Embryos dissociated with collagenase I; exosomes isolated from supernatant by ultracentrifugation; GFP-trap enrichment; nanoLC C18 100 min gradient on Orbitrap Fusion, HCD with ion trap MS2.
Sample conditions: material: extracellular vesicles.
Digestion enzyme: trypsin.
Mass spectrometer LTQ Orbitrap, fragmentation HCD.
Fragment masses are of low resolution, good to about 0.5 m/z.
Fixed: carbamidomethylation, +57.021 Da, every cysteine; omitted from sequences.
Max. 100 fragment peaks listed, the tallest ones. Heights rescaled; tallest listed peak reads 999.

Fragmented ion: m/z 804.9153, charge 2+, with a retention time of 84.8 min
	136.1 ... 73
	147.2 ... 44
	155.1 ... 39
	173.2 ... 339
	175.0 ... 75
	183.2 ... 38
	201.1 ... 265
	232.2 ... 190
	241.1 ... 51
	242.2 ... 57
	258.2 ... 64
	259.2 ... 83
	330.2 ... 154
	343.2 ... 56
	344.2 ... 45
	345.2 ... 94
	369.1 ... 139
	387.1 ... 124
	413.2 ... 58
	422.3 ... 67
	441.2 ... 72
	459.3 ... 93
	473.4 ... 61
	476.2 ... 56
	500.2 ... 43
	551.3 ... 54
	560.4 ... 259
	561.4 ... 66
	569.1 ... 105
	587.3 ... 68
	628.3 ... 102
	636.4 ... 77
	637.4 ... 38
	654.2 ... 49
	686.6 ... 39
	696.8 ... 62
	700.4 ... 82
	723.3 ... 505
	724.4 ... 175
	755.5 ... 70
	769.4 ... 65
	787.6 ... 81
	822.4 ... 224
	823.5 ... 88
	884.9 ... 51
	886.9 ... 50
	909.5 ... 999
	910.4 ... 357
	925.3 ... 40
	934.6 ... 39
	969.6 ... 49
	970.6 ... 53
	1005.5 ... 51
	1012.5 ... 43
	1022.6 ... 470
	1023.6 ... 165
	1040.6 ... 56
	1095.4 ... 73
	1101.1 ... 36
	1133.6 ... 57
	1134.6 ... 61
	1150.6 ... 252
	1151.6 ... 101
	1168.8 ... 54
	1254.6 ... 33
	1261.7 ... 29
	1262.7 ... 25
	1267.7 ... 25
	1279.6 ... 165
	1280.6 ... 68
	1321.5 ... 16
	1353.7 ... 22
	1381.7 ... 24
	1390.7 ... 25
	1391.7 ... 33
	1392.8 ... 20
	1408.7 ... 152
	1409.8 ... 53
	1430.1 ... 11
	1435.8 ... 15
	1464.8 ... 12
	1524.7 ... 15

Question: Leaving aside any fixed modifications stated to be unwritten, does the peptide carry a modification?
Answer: No, none to report.

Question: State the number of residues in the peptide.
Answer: 14 residues.

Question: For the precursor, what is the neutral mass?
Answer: Evaluating 2 × (m/z − 1.00728) gives 1607.816 Da.

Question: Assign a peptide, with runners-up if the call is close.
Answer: SIEEQLSVYSQIGR [very high, 99%]

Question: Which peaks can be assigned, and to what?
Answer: y1 at 175.0; y2 at 232.2; y3 at 345.2; y4 at 473.4; y5 at 560.4; y6 at 723.3; y7 at 822.4; y8 at 909.5; y9 at 1022.6; y10 at 1150.6; y11 at 1279.6; y12 at 1408.7; b2 at 201.1; b3 at 330.2; b4 at 459.3; b5 at 587.3; b6 at 700.4; b7 at 787.6; y9-NH3 at 1005.5; y10-NH3 at 1133.6; y11-H2O at 1261.7; y12-H2O at 1390.7; y12-NH3 at 1391.7; b2-H2O at 183.2; b4-H2O at 441.2; b5-H2O at 569.1; b7-H2O at 769.4; a2 at 173.2; Y immonium at 136.1; y5 13C at 561.4; y6 13C at 724.4; y7 13C at 823.5; y8 13C at 910.4; y9 13C at 1023.6; y10 13C at 1151.6; y11 13C at 1280.6; y12-NH3 13C at 1392.8; y12 13C at 1409.8

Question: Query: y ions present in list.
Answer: y1, y2, y3, y4, y5, y6, y7, y8, y9, y10, y11 and y12.

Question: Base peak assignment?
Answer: m/z 909.5 is y8: the last 8 residues (SVYSQIGR), charge 1+.

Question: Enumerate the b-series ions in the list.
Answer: b2, b3, b4, b5, b6 and b7.